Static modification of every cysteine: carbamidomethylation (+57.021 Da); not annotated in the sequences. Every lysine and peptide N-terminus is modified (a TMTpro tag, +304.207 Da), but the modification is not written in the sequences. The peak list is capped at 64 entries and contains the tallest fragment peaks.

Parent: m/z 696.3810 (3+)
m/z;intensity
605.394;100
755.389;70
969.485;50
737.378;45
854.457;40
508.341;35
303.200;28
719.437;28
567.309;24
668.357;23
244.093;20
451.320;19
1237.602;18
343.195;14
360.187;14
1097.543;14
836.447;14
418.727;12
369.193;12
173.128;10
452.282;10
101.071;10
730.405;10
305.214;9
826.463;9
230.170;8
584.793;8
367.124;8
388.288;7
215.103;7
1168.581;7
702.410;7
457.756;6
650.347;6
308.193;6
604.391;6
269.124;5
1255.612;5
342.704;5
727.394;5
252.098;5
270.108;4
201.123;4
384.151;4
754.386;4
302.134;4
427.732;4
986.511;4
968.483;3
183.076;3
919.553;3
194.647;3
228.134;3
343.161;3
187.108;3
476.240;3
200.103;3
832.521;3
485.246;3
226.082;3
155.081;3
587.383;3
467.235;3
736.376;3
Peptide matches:
* FDTSVDQASINPGK: 99%
Elemental formula: C79[13C]14H149N19[15N]4O30 | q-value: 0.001 | Protein: Hexokinase-3 (Hk3, Q3TRM8) | Protein positions: 730-743 | Organism: Mus musculus | Residues whose order the peaks leave open: none
Ion assignments: 451.320 -> y1 | 508.341 -> y2 | 605.394 -> y3 | 303.200 -> y3++ | 719.437 -> y4 | 832.521 -> y5 | 919.553 -> y6 | 452.282 -> b1 | 567.309 -> b2 | 668.357 -> b3 | 755.389 -> b4 | 854.457 -> b5 | 969.485 -> b6 | 1097.543 -> b7 | 1168.581 -> b8 | 1255.612 -> b9 | 587.383 -> y3-H2O | 702.410 -> y4-NH3 | 650.347 -> b3-H2O | 737.378 -> b4-H2O | 836.447 -> b5-H2O | 1237.602 -> b9-H2O | 727.394 -> a4 | 826.463 -> a5 | 155.081 -> internal-PG | 173.128 -> internal-SI-CO | 187.108 -> internal-SV | 200.103 -> internal-QA | 201.123 -> internal-SI | 215.103 -> internal-VD | 228.134 -> internal-IN | 244.093 -> internal-DQ | 269.124 -> internal-NPG | 302.134 -> internal-SVD | 343.161 -> internal-VDQ | 101.071 -> imm(Q) | 305.214 -> cleaved tag

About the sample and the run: The material is from Mus musculus. The study profiles the proteome and phosphoproteome of murine hematopoietic progenitor cells carrying different Csnk1a1 genotypes: wild type, heterozygous floxed, Cre-excised haploinsufficient (modelling del(5q) MDS) and the E98V point mutant. All genotypes were multiplexed with TMTpro 16-plex labelling, and the pooled peptides were high-pH fractionated, with phosphopeptides enriched for the phosphoproteome. Recorded for this sample: material: hematopoietic progenitor cells; extract: total proteome; mixed genotypes: Csnk1a1 wild type, heterozygous floxed, haploinsufficient, E98V mutant; fraction: 28. The peptides come from proteins digested with trypsin. Spectra were acquired by HCD fragmentation; the instrument was Orbitrap Exploris 480.